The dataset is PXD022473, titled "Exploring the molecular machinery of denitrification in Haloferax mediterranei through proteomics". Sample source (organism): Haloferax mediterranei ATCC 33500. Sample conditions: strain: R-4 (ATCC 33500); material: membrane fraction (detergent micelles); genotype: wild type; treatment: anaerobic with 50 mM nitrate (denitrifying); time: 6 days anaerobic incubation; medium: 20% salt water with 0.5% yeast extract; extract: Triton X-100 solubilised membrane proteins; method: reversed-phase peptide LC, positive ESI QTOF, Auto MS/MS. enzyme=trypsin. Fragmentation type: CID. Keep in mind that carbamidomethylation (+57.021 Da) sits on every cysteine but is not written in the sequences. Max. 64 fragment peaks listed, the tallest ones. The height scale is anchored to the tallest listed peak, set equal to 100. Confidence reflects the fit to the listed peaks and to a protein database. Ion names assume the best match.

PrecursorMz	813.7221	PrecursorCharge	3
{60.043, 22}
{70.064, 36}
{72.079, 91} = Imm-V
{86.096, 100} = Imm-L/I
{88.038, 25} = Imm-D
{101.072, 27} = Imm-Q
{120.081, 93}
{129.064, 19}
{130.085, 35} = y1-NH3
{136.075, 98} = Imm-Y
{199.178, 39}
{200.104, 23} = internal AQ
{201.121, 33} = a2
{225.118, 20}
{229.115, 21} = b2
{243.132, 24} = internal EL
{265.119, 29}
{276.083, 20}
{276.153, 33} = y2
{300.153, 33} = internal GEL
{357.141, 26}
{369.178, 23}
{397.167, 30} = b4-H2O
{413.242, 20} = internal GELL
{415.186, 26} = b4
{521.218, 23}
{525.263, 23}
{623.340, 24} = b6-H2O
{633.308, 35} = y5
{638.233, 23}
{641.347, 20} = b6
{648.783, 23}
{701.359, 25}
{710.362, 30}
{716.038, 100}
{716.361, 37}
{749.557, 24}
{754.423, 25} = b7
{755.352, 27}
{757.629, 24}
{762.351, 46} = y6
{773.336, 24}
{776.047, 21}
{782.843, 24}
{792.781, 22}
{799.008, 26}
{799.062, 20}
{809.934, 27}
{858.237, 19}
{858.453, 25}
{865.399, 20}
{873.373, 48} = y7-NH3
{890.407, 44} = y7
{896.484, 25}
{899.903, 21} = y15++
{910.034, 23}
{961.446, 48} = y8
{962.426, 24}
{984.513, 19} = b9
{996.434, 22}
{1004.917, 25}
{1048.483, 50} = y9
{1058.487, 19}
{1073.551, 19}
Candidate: EVGELLIETDYESAQEDLEEK [99%]
Calculated monoisotopic mass: 2438.1224 Da
Precursor error: +9.0 ppm
Protein match: Prefoldin subunit beta (pfdB, I3R287)
Organism: Haloferax mediterranei
Order not fixed by the main ion series: E1-V2, G3-E4, E8-T9, D10-E12, D17-E19, E20-K21